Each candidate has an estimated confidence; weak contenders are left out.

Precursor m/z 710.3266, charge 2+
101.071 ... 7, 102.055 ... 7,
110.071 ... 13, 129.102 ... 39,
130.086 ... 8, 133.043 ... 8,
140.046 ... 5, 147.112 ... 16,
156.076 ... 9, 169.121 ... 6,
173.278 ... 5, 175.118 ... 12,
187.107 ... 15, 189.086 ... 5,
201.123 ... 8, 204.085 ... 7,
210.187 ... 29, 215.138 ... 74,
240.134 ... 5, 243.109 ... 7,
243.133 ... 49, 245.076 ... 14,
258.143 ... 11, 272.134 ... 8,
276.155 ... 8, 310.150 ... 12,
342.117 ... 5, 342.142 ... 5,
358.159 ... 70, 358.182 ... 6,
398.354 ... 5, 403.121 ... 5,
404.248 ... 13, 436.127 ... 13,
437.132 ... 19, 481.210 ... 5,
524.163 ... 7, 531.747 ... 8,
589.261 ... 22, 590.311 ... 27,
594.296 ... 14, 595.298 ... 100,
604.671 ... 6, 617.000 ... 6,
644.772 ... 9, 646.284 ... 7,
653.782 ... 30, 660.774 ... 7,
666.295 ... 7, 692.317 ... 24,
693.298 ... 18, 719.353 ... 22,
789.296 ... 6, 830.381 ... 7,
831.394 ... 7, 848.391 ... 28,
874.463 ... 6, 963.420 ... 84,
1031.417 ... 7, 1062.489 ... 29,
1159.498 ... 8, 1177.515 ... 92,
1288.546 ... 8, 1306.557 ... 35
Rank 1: IEDVDEEGEKEK
Reliability: 99%
Molecular formula: C58H94N14O27 | Error: -1.9 ppm | Intensity explained: 62% | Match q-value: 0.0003 | Protein match: Heat shock protein HSP 90-alpha-like (LOC116301725, A0A6P8IJR4) | Protein positions: 256-267 | Order not fixed by the main ion series: G8-E9
Ions assigned: 147.112 = y1, 276.155 = y2, 404.248 = y3, 590.311 = y5, 719.353 = y6, 848.391 = y7, 963.420 = y8, 1062.489 = y9, 531.747 = y9++, 1177.515 = y10, 589.261 = y10++, 1306.557 = y11, 653.782 = y11++, 243.133 = b2, 358.159 = b3, 129.102 = y1-H2O, 130.086 = y1-NH3, 258.143 = y2-H2O, 830.381 = y7-H2O, 1159.498 = y10-H2O, 1288.546 = y11-H2O, 644.772 = y11-H2O++, 215.138 = a2, 245.076 = int. ED, 102.055 = E immonium

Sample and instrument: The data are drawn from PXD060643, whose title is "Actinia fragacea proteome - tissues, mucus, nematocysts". Biological source: Actinia fragacea. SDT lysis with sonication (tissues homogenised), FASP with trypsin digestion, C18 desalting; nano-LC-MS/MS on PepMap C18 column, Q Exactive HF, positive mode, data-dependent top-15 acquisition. Experimental condition: extract: SDT buffer protein extract, trypsin digest. Protein digestion was performed with trypsin. MS instrument: Q Exactive HF.